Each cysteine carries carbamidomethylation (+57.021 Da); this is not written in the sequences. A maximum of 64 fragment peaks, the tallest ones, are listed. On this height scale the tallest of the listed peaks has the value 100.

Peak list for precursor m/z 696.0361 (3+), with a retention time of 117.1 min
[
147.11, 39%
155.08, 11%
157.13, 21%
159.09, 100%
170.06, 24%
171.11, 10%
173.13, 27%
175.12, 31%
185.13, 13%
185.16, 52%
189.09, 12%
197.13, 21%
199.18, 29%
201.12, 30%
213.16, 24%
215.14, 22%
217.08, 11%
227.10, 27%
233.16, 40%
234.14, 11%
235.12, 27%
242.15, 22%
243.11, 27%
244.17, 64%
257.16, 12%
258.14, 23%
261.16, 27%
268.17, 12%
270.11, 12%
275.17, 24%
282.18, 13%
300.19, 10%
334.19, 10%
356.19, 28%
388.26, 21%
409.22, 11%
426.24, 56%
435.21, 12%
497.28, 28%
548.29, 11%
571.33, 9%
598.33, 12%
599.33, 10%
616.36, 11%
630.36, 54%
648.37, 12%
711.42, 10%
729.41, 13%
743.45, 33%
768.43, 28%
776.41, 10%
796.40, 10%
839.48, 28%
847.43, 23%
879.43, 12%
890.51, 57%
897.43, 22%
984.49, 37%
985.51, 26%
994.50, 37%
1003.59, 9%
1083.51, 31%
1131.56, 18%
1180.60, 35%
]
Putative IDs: {"IAPHVM[Oxidation]MTWIFLNQIQK": "60%", "IAPHVMM[Oxidation]TWIFLNQIQK": "40%"}
Measured neutral mass: 2085.086 Da
Peaks accounted for for the leading candidate: 147.11 -> y1+ | 157.13 -> a2+ | 159.09 -> imm W | 185.13 -> b2+ | 257.16 -> y2-H2O+ | 258.14 -> y2-NH3+ | 275.17 -> y2+ | 282.18 -> b3+ | 334.19 -> internal-PHV | 356.19 -> internal-LNQ | 388.26 -> y3+ | 548.29 -> internal-TWIF | 630.36 -> y5+ | 743.45 -> y6+ | 879.43 -> b8-H2O+ | 890.51 -> y7+ | 897.43 -> b8+ | 1003.59 -> y8+ | 1083.51 -> b9+
Apparently also in the isolation window: DSGTEKPVVAFIAGLTAPPGR/3 at m/z 695.04, with 175.12 -> y1+ | 426.24 -> y4+ | 497.28 -> y5+ | 598.33 -> y6+ | 711.42 -> y7+ | 768.43 -> y8+ | 839.48 -> y9+ | 1131.56 -> b11+

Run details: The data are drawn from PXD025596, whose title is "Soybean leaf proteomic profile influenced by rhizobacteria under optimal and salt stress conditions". The biological source of the sample is Glycine max. Sample details: material: leaf; setting: growth chamber, vermiculite; time: 28 days after planting. Enzymatic digestion was performed using trypsin. MS instrument: Q Exactive HF.